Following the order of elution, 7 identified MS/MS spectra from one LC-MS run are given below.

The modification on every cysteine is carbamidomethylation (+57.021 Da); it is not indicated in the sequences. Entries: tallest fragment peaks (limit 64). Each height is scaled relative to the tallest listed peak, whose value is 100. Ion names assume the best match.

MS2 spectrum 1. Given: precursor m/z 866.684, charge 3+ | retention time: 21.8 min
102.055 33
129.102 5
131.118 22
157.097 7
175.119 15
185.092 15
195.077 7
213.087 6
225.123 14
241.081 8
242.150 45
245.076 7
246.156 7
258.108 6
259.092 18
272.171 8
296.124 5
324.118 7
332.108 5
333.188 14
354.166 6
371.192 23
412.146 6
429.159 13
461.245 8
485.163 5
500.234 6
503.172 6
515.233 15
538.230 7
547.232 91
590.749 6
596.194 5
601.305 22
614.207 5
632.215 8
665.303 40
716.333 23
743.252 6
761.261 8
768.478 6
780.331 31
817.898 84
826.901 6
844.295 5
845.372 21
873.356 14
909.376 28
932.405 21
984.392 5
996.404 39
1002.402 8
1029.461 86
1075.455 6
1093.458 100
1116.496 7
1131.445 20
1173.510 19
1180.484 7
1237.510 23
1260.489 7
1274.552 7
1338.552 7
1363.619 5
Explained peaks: 175.119 -> y1 | 246.156 -> y2 | 333.188 -> y3 | 461.245 -> y4 | 665.303 -> y6 | 780.331 -> y7 | 909.376 -> y8 | 996.404 -> y9 | 1093.458 -> y10 | 547.232 -> y10++ | 1180.484 -> y11 | 590.749 -> y11++ | 1237.510 -> y12 | 1338.552 -> y13 | 242.150 -> b2 | 371.192 -> b3 | 500.234 -> b4 | 873.356 -> b9 | 1002.402 -> b10 | 1131.445 -> b11 | 1260.489 -> b12 | 601.305 -> y6-CH4SO | 716.333 -> y7-CH4SO | 845.372 -> y8-CH4SO | 932.405 -> y9-CH4SO | 1029.461 -> y10-CH4SO | 1075.455 -> y10-H2O | 515.233 -> y10-CH4SO++ | 538.230 -> y10-H2O++ | 1116.496 -> y11-CH4SO | 1173.510 -> y12-CH4SO | 1274.552 -> y13-CH4SO | 225.123 -> b2-NH3 | 354.166 -> b3-NH3 | 984.392 -> b10-H2O | 157.097 -> internal-SP-CO | 185.092 -> internal-SP | 241.081 -> internal-EE-H2O | 245.076 -> internal-DE | 258.108 -> internal-QE | 259.092 -> internal-EE | 332.108 -> internal-SDE | 429.159 -> internal-PSED | 102.055 -> imm(E)
Putative IDs: {"LQEEGGGSDEEETGSPSEDGM[+15.9949]QSAR": 0.99}
Molecular formula: C99H156N30O50S; Share of listed intensity explained: 81%; Cleavages seen: 18 of 24

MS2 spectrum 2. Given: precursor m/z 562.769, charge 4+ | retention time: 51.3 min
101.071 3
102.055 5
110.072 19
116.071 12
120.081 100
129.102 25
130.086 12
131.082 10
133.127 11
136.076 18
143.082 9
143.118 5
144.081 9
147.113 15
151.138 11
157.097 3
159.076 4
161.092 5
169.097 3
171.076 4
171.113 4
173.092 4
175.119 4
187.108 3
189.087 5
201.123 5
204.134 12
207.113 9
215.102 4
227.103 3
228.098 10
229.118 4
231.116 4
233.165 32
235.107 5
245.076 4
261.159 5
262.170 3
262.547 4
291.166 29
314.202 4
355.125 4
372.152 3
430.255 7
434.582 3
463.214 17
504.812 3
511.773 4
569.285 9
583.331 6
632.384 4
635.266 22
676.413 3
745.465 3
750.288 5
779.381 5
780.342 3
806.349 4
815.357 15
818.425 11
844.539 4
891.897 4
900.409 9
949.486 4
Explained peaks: 147.113 -> y1 | 204.134 -> y2 | 291.166 -> y3 | 463.214 -> y5 | 635.266 -> y7 | 750.288 -> y8 | 815.357 -> y16++ | 900.409 -> y18++ | 261.159 -> b2 | 129.102 -> y1-H2O | 130.086 -> y1-NH3 | 187.108 -> y2-NH3 | 806.349 -> y16-H2O++ | 891.897 -> y18-NH3++ | 233.165 -> a2 | 131.082 -> internal-TG-CO | 143.118 -> internal-GL-CO | 159.076 -> internal-TG | 161.092 -> internal-ST-CO | 171.076 -> internal-ST-H2O | 171.113 -> internal-GL | 189.087 -> internal-ST | 207.113 -> internal-FS-CO | 235.107 -> internal-FS | 245.076 -> internal-ED | 102.055 -> imm(E) | 110.072 -> imm(H) | 120.081 -> imm(F)
Putative IDs: {"LFSTGLAHRGLEDTDGDGDSGK": 0.90}
Molecular formula: C93H146N28O37; Share of listed intensity explained: 65%; Cleavages seen: 9 of 21

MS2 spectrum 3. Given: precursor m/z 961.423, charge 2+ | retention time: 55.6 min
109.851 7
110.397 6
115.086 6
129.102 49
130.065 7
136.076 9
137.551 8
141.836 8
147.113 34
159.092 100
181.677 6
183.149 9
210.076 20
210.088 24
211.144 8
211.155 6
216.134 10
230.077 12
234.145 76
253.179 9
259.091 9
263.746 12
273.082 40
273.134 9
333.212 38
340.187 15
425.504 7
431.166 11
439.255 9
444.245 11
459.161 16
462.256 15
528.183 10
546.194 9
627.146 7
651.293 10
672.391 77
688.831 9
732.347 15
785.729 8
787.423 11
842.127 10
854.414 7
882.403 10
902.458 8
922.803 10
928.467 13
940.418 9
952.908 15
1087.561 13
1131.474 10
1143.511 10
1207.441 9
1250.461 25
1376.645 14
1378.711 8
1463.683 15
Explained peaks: 147.113 -> y1 | 234.145 -> y2 | 333.212 -> y3 | 462.256 -> y4 | 672.391 -> y6 | 787.423 -> y7 | 1087.561 -> y10 | 1376.645 -> y13 | 688.831 -> y13++ | 1463.683 -> y14 | 732.347 -> y14++ | 882.403 -> y16++ | 273.082 -> b2 | 459.161 -> b3 | 546.194 -> b4 | 1250.461 -> b11 | 129.102 -> y1-H2O | 216.134 -> y2-H2O | 444.245 -> y4-H2O | 528.183 -> b4-H2O | 431.166 -> a3 | 952.908 -> p-NH3++ | 183.149 -> internal-PI-CO | 211.144 -> internal-PI | 340.187 -> internal-PIE | 439.255 -> internal-PIEV | 159.092 -> imm(W)
Putative IDs: {"[+43.0058]-DNWSSSDGKDDPIEVSK": 0.99}
Molecular formula: C79H120N22O34; Share of listed intensity explained: 70%; Cleavages seen: 11 of 16

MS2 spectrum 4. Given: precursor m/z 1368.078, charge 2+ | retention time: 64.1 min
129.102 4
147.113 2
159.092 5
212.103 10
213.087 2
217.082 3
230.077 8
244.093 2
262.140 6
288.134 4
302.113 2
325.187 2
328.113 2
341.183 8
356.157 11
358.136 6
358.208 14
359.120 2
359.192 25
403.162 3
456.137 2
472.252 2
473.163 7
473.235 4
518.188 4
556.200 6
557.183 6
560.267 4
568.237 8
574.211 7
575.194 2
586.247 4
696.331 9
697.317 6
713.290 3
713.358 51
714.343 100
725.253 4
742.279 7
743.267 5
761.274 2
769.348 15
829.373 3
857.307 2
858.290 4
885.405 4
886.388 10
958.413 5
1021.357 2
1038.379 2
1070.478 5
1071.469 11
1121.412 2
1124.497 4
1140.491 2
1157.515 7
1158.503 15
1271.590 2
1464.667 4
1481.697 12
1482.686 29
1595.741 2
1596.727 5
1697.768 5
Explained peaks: 147.113 -> y1 | 262.140 -> y2 | 359.192 -> y3 | 473.235 -> y4 | 560.267 -> y5 | 714.343 -> y7 | 829.373 -> y8 | 886.388 -> y9 | 1071.469 -> y11 | 1158.503 -> y12 | 1271.590 -> y13 | 1482.686 -> y15 | 1596.727 -> y16 | 1697.768 -> y17 | 230.077 -> b2 | 358.136 -> b3 | 473.163 -> b4 | 574.211 -> b5 | 1038.379 -> b8 | 129.102 -> y1-H2O | 341.183 -> y3-H2O | 696.331 -> y7-H2O | 697.317 -> y7-NH3 | 1140.491 -> y12-H2O | 1464.667 -> y15-H2O | 456.137 -> b4-NH3 | 556.200 -> b5-H2O | 557.183 -> b5-NH3 | 742.279 -> b6-H2O | 743.267 -> b6-NH3 | 857.307 -> b7-H2O | 858.290 -> b7-NH3 | 1021.357 -> b8-NH3 | 1121.412 -> b9-H2O | 212.103 -> internal-NP | 213.087 -> internal-DP | 217.082 -> internal-DT | 244.093 -> internal-DQ | 288.134 -> internal-TW | 302.113 -> internal-WD | 325.187 -> internal-PNL | 356.157 -> internal-PGSN | 359.120 -> internal-DQD | 403.162 -> internal-DTW | 518.188 -> internal-DTWD | 568.237 -> internal-PGSNPN[+0.9840] | 159.092 -> imm(W)
Putative IDs: {"NDQDTWDYTNPNLSGQGDPGSNPN[+0.9840]K": 0.85, "NDQDTWDYTNPNLSGQGDPGSN[+0.9840]PNK": 0.15}
Molecular formula: C113H163N33O47; Share of listed intensity explained: 73%; Cleavages seen: 18 of 24

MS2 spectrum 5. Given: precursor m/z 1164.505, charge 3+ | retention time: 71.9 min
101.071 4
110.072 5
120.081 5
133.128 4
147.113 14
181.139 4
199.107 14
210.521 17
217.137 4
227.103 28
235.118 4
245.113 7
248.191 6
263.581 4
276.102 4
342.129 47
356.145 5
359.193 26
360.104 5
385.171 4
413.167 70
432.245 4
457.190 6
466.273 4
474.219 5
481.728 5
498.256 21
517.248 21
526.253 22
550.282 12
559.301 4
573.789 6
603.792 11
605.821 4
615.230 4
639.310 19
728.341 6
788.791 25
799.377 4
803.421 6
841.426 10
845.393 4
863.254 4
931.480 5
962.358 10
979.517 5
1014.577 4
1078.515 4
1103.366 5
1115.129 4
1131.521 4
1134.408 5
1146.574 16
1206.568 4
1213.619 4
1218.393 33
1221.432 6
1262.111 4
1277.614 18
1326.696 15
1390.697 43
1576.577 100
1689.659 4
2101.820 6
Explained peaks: 147.113 -> y1 | 359.193 -> y3 | 474.219 -> y4 | 962.358 -> y8 | 1134.408 -> y10 | 1221.432 -> y11 | 1576.577 -> y14 | 788.791 -> y14++ | 1689.659 -> y15 | 2101.820 -> y19 | 550.282 -> b5 | 803.421 -> b8 | 931.480 -> b9 | 1078.515 -> b10 | 1206.568 -> b11 | 603.792 -> b11++ | 1277.614 -> b12 | 639.310 -> b12++ | 1390.697 -> b13 | 245.113 -> y2-NH3 | 457.190 -> y4-NH3 | 1213.619 -> b12-CH4SO | 1326.696 -> b13-CH4SO | 217.137 -> a2 | 199.107 -> internal-PE-CO | 227.103 -> internal-PE | 235.118 -> internal-PH | 276.102 -> internal-QM[+15.9949] | 342.129 -> internal-PED | 356.145 -> internal-PEE | 360.104 -> internal-DED | 413.167 -> internal-PEDA | 526.253 -> internal-PEDAI | 559.301 -> internal-PHAPGV | 615.230 -> internal-PEESGD | 101.071 -> imm(Q) | 110.072 -> imm(H)
Putative IDs: {"MLPHAPGVQM[+15.9949]QAIPEDAIPEESGDEDEDDPDK": 0.90}
Molecular formula: C145H223N37O59S2; Share of listed intensity explained: 73%; Cleavages seen: 15 of 31

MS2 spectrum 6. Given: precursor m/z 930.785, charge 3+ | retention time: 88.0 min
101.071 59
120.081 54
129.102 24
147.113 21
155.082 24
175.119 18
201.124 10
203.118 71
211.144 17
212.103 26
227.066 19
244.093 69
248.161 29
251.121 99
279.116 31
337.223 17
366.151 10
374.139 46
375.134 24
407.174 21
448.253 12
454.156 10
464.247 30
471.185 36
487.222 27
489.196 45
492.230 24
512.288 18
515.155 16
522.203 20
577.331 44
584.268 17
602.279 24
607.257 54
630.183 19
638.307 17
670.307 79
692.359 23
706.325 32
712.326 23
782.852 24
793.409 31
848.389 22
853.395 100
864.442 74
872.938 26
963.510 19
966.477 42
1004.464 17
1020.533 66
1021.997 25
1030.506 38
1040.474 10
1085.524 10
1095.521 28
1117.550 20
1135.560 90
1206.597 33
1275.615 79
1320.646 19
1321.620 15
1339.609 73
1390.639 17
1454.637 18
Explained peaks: 175.119 -> y1 | 464.247 -> y4 | 577.331 -> y5 | 692.359 -> y6 | 793.409 -> y7 | 864.442 -> y8 | 963.510 -> y9 | 1020.533 -> y10 | 1135.560 -> y11 | 1206.597 -> y12 | 1320.646 -> y13 | 1030.506 -> y20++ | 489.196 -> b5 | 602.279 -> b6 | 1117.550 -> y11-H2O | 1021.997 -> y20-NH3++ | 1085.524 -> y21-H2O++ | 471.185 -> b5-H2O | 584.268 -> b6-H2O | 712.326 -> b7-H2O | 244.093 -> internal-ADG | 512.288 -> internal-PGPLF | 101.071 -> imm(Q) | 120.081 -> imm(F)
Putative IDs: {"SGTQDIQPGPLFNNNADGVATDITSTR isolated at M+1": 0.90}
Molecular formula: C116H185N35O45; Share of listed intensity explained: 41%; Cleavages seen: 14 of 26
Probable second peptide in the scan: FMQDPM[+15.9949]EIFVDDETK (2+), giving 147.113 -> y1 | 248.161 -> y2 | 279.116 -> b2 | 407.174 -> b3 | 492.230 -> y4 | 522.203 -> b4 | 607.257 -> y5 | 706.325 -> y6 | 853.395 -> y7 | 966.477 -> y8 | 1095.521 -> y9 | 1339.609 -> y11 | 1454.637 -> y12

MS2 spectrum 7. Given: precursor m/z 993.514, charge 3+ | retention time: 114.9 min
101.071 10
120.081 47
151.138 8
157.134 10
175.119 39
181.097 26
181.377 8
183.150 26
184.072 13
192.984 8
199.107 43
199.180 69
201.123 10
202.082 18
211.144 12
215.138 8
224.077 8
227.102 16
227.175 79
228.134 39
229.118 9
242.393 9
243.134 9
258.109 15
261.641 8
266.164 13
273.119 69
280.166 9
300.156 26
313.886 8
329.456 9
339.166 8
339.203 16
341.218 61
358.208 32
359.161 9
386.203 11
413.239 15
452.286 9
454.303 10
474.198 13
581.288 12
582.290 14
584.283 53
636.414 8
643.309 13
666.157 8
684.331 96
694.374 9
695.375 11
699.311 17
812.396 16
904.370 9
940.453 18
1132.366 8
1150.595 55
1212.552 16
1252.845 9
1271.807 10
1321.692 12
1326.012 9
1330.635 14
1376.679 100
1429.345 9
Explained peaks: 175.119 -> y1 | 584.283 -> y4 | 699.311 -> y5 | 812.396 -> y6 | 940.453 -> y7 | 1150.595 -> y9 | 1376.679 -> y11 | 227.175 -> b2 | 341.218 -> b3 | 454.303 -> b4 | 273.119 -> y2-NH3 | 199.180 -> a2 | 183.150 -> internal-IP-CO | 199.107 -> internal-PE-CO | 201.123 -> internal-SI | 211.144 -> internal-IP | 215.138 -> internal-EI-CO | 227.102 -> internal-PE | 228.134 -> internal-LN | 229.118 -> internal-LD | 243.134 -> internal-EI | 258.109 -> internal-QE | 339.203 -> internal-PLQ | 452.286 -> internal-PLQL | 101.071 -> imm(Q) | 120.081 -> imm(F)
Putative IDs: {"ILNILDSIDFSQEIPEPLQLDFFDR isolated at M+1": 0.90}
Molecular formula: C137H209N31O43; Share of listed intensity explained: 62%; Cleavages seen: 10 of 24

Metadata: Organism of origin: Homo sapiens. Sample details: material: T lymphocyte nuclei; extract: TiO2 phosphopeptide enrichment; silac mix: resting vs IL-2 stimulated 5 min. Proteins were digested with trypsin. Fragmentation method: HCD.